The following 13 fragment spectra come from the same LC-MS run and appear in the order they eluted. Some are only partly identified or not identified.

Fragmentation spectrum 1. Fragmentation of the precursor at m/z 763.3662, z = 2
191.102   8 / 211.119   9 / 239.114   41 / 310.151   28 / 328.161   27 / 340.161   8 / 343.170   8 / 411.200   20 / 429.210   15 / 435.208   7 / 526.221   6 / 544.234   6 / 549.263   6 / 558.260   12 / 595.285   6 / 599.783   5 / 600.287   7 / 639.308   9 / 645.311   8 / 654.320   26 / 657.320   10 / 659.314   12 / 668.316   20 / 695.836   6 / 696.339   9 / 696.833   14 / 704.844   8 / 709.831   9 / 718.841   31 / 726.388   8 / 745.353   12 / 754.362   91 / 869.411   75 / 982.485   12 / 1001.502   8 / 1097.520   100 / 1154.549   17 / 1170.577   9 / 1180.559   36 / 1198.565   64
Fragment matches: 191.10 y2 | 328.16 y3 | 429.21 y4 | 544.23 y5 | 657.32 y6 | 343.17 b3 | 558.26 b5 | 869.41 b8 | 435.21 b8++ | 982.49 b9 | 1097.52 b10 | 549.26 b10++ | 1198.57 b11 | 599.78 b11++ | 668.32 b12++ | 718.84 b13++ | 310.15 y3-H2O | 411.20 y4-H2O | 526.22 y5-H2O | 639.31 y6-H2O | 1180.56 b11-H2O | 659.31 b12-H2O++ | 709.83 b13-H2O++ | 1170.58 a11 | 754.36 precursor-H2O++ | 211.12 int TH-CO | 239.11 int TH | 340.16 int THT | 600.29 b11++ M+1
Best candidate: GERQSPVDIDTHTA, 0.99

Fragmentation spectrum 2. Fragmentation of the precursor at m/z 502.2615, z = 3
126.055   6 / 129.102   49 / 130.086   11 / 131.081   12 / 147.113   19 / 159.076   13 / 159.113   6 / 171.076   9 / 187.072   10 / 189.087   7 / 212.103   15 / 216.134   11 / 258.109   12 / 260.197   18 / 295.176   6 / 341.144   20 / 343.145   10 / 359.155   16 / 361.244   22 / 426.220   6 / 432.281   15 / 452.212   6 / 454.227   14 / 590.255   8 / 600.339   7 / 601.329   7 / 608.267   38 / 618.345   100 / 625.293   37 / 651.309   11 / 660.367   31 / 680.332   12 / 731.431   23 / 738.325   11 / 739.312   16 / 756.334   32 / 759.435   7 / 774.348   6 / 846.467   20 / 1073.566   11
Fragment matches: 147.11 y1 | 260.20 y2 | 361.24 y3 | 432.28 y4 | 618.35 y6 | 731.43 y7 | 1073.57 y10 | 601.33 y11++ | 774.35 b7 | 129.10 y1-H2O | 130.09 y1-NH3 | 600.34 y6-H2O | 625.29 b6-H2O | 756.33 b7-H2O | 189.09 a2 | 159.08 int DA-CO | 187.07 int DA | 212.10 int PN | 216.13 int SK | 258.11 int DAA | 343.15 int PNM | 359.16 int DAAT
Best candidate: ESSKPNMIDAATLK, 0.99

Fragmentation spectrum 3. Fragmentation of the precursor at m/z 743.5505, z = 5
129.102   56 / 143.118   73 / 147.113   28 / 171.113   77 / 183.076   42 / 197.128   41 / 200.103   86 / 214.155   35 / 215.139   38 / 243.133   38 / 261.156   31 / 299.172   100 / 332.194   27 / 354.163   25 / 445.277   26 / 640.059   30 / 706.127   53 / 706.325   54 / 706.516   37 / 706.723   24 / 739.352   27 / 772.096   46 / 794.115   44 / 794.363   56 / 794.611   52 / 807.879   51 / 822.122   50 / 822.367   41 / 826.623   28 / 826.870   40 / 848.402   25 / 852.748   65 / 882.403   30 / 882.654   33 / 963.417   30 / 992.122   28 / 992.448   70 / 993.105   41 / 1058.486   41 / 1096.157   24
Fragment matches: 147.11 y1 | 261.16 y2 | 332.19 y3 | 445.28 y4 | 848.40 y7 | 963.42 y8 | 739.35 y13++ | 807.88 y14++ | 852.75 y22+++ | 992.12 y25+++ | 1058.49 y27+++ | 171.11 b2 | 299.17 b3 | 129.10 y1-H2O | 882.40 b8-H2O | 143.12 a2 | 992.45 y25+++ M+1
Best candidate: VAQLEAQC[Carbamidomethyl]Q[Deamidated]EPC[Carbamidomethyl]KDTVQIHDITGKDC[Carbamidomethyl]QDIANK, 0.30; VAQLEAQ[Deamidated]C[Carbamidomethyl]QEPC[Carbamidomethyl]KDTVQIHDITGKDC[Carbamidomethyl]QDIANK, 0.25; VAQLEAQC[Carbamidomethyl]QEPC[Carbamidomethyl]KDTVQ[Deamidated]IHDITGKDC[Carbamidomethyl]QDIANK, 0.20; VAQLEAQC[Carbamidomethyl]QEPC[Carbamidomethyl]KDTVQIHDITGKDC[Carbamidomethyl]QDIANK at M+1, 0.10

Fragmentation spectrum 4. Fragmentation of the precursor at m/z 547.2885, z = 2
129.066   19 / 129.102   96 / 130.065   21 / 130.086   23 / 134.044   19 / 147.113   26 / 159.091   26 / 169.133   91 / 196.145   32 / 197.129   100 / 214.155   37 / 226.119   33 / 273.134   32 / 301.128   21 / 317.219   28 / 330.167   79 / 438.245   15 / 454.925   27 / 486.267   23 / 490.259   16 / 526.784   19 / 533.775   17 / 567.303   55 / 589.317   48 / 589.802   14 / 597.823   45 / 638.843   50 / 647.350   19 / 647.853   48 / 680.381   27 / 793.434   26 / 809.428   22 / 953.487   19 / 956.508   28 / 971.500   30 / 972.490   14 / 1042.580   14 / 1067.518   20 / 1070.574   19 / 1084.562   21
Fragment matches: 147.11 y1 | 317.22 y3 | 793.43 y7 | 956.51 y8 | 301.13 b2 | 129.10 y1-H2O | 130.09 y1-NH3 | 273.13 a2
Best candidate: HYLTFDGLK, 0.75

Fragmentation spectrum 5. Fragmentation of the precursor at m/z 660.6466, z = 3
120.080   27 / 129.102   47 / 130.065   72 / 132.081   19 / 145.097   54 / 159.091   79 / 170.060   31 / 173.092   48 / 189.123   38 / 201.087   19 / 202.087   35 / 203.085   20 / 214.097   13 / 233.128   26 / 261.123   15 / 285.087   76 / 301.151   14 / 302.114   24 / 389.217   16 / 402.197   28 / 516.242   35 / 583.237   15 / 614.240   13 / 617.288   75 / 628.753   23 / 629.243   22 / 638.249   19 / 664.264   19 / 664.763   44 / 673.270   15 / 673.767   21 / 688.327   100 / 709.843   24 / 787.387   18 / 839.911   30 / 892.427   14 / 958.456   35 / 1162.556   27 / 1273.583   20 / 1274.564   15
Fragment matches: 301.15 y3 | 402.20 y4 | 516.24 y5 | 617.29 y6 | 688.33 y7 | 787.39 y8 | 958.46 y10 | 1162.56 y12 | 839.91 y16++ | 302.11 b2 | 129.10 y1-H2O | 1273.58 y13-NH3 | 145.10 int AT-CO | 173.09 int AT | 233.13 int PY-CO | 261.12 int PY | 389.22 int PYK | 120.08 imm. F | 159.09 imm. W
Best candidate: WDPYKQGFGNVATNTD[Dehydrated]GK, 0.75; WDPYKQGFGNVATNT[Dehydrated]DGK, 0.15
Positional isomers that this scan does not fully resolve.

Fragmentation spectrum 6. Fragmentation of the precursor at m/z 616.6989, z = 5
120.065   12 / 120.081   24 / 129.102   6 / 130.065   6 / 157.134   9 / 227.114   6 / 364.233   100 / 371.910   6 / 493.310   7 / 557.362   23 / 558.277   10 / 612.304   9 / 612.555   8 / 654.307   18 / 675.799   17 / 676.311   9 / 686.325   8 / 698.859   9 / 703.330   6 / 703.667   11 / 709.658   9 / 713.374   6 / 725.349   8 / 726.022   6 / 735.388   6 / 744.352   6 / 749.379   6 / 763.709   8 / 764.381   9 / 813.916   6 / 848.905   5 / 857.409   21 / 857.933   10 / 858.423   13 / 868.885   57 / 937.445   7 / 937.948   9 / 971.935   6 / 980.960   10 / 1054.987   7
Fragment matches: 698.86 y11++ | 764.38 y12++ | 813.92 y13++ | 937.45 y15++ | 980.96 y16++ | 654.31 y16+++ | 703.33 y17+++ | 558.28 b4 | 686.33 b5 | 857.41 b7 | 129.10 y1-H2O | 848.91 y14-NH3++ | 227.11 b2-NH3 | 725.35 b6-H2O | 120.08 imm. F | 703.67 y17+++ M+1 | 937.95 y15++ M+1
Best candidate: SRWQQGNIFSC[Carbamidomethyl]SVMH[Oxidation]EALHNRFTQK at M+2, 0.30; SRWQQGNIFSC[Carbamidomethyl]SVM[Oxidation]HEALHNRFTQK at M+2, 0.30; SRWQQGNIFSC[Carbamidomethyl]SVMHEALH[Oxidation]NRFTQK at M+2, 0.30
Positional isomers that this scan does not fully resolve.

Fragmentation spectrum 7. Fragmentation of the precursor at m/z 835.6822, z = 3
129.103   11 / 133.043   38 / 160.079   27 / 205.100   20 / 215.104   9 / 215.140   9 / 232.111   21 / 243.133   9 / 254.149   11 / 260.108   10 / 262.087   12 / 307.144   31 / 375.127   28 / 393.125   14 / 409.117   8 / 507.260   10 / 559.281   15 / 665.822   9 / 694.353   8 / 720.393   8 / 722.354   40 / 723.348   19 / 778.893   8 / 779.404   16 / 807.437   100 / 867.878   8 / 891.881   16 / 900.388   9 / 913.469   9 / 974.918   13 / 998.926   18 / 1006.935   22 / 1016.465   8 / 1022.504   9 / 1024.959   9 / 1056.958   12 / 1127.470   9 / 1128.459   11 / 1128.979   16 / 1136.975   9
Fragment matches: 307.14 y2 | 507.26 y4 | 891.88 y14++ | 998.93 y16++ | 409.12 b3 | 129.10 y1-H2O | 559.28 y9-H2O++ | 133.04 imm. C(cam)
Best candidate: M[Oxidation]TC[Carbamidomethyl]VDVNEC[Carbamidomethyl]DELNNRMSLC[Carbamidomethyl]K at M+1, 0.90

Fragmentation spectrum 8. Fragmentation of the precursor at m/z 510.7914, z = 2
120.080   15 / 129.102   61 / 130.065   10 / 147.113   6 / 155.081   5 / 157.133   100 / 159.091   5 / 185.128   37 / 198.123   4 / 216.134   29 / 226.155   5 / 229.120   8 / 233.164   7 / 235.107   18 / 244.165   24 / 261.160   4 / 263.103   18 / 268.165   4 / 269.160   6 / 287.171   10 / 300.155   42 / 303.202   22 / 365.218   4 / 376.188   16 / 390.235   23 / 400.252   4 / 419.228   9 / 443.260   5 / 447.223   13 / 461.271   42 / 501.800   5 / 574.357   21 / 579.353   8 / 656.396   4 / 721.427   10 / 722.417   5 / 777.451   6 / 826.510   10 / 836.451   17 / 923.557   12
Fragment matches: 303.20 y3 | 390.24 y4 | 461.27 y5 | 574.36 y6 | 721.43 y7 | 836.45 y8 | 185.13 b2 | 300.16 b3 | 447.22 b4 | 443.26 y5-H2O | 157.13 a2 | 419.23 a4 | 198.12 int SK-H2O | 216.13 int SK | 229.12 int LD | 233.16 int FI-CO | 235.11 int DF-CO | 261.16 int FI | 263.10 int DF | 269.16 int ASK-H2O | 287.17 int ASK | 376.19 int LDF | 400.25 int IASK | 120.08 imm. F
Best candidate: ALDFIASKGV, 0.99

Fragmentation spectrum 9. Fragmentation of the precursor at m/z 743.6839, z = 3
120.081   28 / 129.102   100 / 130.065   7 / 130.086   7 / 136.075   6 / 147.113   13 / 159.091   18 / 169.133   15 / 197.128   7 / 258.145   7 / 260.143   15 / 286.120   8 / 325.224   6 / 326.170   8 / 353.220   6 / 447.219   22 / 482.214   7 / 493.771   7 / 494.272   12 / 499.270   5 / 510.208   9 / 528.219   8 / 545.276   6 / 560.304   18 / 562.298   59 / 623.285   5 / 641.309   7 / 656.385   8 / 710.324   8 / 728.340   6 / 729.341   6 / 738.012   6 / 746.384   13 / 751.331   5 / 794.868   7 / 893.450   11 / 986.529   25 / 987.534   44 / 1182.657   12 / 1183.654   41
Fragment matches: 147.11 y1 | 447.22 y4 | 560.30 y5 | 746.38 y6 | 893.45 y7 | 794.87 y14++ | 528.22 b5 | 641.31 b6 | 728.34 b7 | 129.10 y1-H2O | 130.09 y1-NH3 | 258.15 y2-H2O | 510.21 b5-H2O | 710.32 b7-H2O | 738.01 precursor-NH3+++ | 120.08 imm. F | 159.09 imm. W
Best candidate: EGFGHLSPTGTTEFWLGNEK + a sodium ion in place of a proton (+21.982 Da) (site open), 0.40

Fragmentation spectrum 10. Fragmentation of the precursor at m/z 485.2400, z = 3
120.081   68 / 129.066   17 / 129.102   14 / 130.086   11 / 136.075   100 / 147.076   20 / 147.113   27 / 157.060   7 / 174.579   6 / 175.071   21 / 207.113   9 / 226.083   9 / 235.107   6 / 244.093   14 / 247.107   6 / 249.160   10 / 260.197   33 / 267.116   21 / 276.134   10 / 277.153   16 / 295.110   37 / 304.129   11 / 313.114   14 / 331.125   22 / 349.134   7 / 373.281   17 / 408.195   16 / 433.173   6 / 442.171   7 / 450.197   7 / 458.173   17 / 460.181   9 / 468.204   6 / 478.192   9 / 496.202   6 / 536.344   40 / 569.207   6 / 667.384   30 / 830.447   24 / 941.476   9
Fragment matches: 147.11 y1 | 260.20 y2 | 373.28 y3 | 536.34 y4 | 667.38 y5 | 830.45 y6 | 175.07 b2 | 349.13 b4 | 496.20 b5 | 129.10 y1-H2O | 130.09 y1-NH3 | 941.48 y7-NH3 | 157.06 b2-H2O | 244.09 b3-H2O | 331.13 b4-H2O | 478.19 b5-H2O | 147.08 a2 | 207.11 int SF-CO | 235.11 int SF | 249.16 int YL-CO | 267.12 int YM-CO | 276.13 int FQ | 277.15 int YL | 295.11 int YM | 408.20 int MYL | 450.20 int SSFQ | 458.17 int YMY | 120.08 imm. F | 136.08 imm. Y
Best candidate: SSSSFQYMYLLK, 0.99

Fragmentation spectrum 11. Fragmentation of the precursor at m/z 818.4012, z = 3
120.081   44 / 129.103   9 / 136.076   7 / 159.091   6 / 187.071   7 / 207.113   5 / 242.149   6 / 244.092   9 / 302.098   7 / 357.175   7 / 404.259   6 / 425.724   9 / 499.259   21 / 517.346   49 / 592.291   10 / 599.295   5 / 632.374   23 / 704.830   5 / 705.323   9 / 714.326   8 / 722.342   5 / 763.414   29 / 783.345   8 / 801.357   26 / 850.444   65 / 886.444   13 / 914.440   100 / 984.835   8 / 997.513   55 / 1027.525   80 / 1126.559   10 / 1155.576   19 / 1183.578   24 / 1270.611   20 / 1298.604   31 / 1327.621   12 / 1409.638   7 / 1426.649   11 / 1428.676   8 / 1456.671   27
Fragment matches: 404.26 y3 | 517.35 y4 | 632.37 y5 | 763.41 y6 | 850.44 y7 | 425.72 y7++ | 997.51 y8 | 499.26 y8++ | 1126.56 y9 | 1183.58 y10 | 592.29 y10++ | 1298.60 y11 | 1426.65 y12 | 599.30 b5 | 714.33 b6 | 801.36 b7 | 914.44 b8 | 1027.53 b9 | 1155.58 b10 | 1270.61 b11 | 1327.62 b12 | 1456.67 b13 | 129.10 y1-H2O | 1409.64 y12-NH3 | 704.83 y12-H2O++ | 705.32 y12-NH3++ | 783.35 b7-H2O | 886.44 a8 | 1428.68 a13 | 187.07 int GE | 242.15 int LQ | 244.09 int QD | 302.10 int DGE | 357.18 int LQD | 120.08 imm. F
Best candidate: C[Pyro-carbamidomethyl]SVIRDSLLQDGEFSMDLRTK, 0.70

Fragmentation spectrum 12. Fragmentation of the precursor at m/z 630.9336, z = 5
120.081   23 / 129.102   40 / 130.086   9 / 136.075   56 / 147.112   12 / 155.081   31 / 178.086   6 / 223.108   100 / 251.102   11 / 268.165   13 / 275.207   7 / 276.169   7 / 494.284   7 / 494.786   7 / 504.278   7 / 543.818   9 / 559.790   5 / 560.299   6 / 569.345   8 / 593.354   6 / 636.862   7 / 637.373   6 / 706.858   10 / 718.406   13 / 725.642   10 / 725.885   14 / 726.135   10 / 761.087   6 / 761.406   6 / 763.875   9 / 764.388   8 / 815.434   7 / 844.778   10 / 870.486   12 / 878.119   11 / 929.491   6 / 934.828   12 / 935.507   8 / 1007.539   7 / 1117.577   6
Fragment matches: 147.11 y1 | 275.21 y2 | 569.35 y4 | 870.49 y7 | 1007.54 y8 | 504.28 y8++ | 706.86 y11++ | 763.88 y12++ | 761.09 y19+++ | 815.43 y20+++ | 878.12 y22+++ | 934.83 y24+++ | 251.10 b2 | 718.41 b13++ | 129.10 y1-H2O | 130.09 y1-NH3 | 559.79 y9-NH3++ | 223.11 a2 | 155.08 int PG | 268.17 int PGL | 276.17 int FK | 120.08 imm. F | 136.08 imm. Y
Best candidate: SYPGLTSYLVRVVSTNYNQHAMVFFKK at M+1, 0.98

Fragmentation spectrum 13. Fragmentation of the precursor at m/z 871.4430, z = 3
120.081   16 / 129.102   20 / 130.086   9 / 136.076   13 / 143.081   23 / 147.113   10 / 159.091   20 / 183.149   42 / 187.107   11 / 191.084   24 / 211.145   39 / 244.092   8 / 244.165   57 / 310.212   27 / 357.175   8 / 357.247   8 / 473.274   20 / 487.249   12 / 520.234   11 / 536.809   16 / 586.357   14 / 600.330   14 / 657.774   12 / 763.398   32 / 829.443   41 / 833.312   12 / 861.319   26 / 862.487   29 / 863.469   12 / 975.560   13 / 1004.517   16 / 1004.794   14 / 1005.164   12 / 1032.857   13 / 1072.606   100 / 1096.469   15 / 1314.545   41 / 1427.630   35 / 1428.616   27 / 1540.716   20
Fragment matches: 147.11 y1 | 244.17 y2 | 487.25 y4 | 600.33 y5 | 763.40 y6 | 975.56 y8 | 1072.61 y9 | 536.81 y9++ | 861.32 b7 | 1314.55 b11 | 657.77 b11++ | 1427.63 b12 | 1540.72 b13 | 129.10 y1-H2O | 130.09 y1-NH3 | 191.08 a2 | 183.15 int PL-CO | 211.15 int PL | 244.09 int EN | 310.21 int PLV | 357.18 int LNE | 473.27 int PLVY | 586.36 int PLVYI | 120.08 imm. F | 136.08 imm. Y
Best candidate: SMDENFHPLNELIPLVYIQDPK, 0.90

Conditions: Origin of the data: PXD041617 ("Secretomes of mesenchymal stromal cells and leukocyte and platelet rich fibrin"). Origin (species): Homo sapiens. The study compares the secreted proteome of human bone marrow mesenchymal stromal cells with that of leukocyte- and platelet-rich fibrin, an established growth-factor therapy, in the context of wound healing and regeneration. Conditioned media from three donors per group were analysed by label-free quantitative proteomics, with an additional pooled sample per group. The sample: material: L-PRF conditioned medium; extract: conditioned medium, 3 kDa ultrafiltration. Proteolysis: trypsin. Fragmentation: HCD; instrument: LTQ Orbitrap Elite.